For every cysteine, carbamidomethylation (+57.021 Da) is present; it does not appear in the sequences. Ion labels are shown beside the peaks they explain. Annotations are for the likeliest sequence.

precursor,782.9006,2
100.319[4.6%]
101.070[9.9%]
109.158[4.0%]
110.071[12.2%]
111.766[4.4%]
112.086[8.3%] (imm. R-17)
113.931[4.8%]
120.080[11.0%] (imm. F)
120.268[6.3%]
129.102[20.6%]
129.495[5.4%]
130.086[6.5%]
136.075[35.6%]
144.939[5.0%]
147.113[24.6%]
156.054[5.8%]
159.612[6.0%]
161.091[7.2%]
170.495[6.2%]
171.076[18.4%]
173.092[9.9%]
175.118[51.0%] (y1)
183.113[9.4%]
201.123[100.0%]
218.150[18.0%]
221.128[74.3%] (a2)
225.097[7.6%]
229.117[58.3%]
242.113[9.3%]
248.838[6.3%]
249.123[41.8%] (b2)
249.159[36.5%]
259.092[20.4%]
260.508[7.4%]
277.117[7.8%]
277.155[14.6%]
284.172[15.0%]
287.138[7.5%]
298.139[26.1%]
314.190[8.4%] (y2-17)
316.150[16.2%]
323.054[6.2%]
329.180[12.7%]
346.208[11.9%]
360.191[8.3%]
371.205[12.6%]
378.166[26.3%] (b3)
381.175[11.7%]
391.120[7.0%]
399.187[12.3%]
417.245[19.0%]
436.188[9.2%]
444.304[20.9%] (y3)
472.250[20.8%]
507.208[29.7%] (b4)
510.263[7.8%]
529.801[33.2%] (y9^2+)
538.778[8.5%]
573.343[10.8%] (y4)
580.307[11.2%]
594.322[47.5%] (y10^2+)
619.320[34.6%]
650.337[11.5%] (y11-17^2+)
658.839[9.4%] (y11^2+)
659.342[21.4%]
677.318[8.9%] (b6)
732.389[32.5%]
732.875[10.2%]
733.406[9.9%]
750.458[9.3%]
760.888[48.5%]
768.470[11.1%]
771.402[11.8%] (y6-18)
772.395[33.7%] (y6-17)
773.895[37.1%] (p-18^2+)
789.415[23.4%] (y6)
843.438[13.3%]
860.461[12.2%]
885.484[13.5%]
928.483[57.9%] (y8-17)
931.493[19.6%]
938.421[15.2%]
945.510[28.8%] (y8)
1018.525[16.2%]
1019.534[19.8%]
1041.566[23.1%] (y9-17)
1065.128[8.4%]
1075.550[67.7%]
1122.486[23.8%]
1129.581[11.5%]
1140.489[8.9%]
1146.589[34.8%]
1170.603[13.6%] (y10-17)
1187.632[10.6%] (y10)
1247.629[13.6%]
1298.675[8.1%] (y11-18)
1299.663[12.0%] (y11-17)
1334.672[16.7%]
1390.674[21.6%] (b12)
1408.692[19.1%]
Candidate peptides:
1. TFEELGVSEEIRR, probability 99%
Modified residues: none | Formula: C67H109N19O24 | Calculated monoisotopic mass: 1563.7893 Da | Share of listed intensity explained: 36% | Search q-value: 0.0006
Likely co-fragmented peptide: DLSTAGSAQLFTSHK/2 at m/z 781.89, with y1 147.113, b2 229.117, y2 284.172, b3 316.150, y3 371.205, y4 472.250, y5 619.320, y7 860.461, y8 931.493, y9 1018.525, y10 1075.550, y11 1146.589, y12 1247.629, y13 1334.672

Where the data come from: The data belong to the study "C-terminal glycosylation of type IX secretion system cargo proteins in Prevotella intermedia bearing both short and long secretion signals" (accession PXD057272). Material from Prevotella intermedia ATCC 25611 = DSM 20706 was analysed. Conditions of this sample: strain: ATCC 25611; medium: brain-heart infusion and tryptic soy broth with hemin, vitamin K and cysteine; time: 24 h growth. Enzyme: trypsin. Acquisition was done on Orbitrap Fusion Lumos.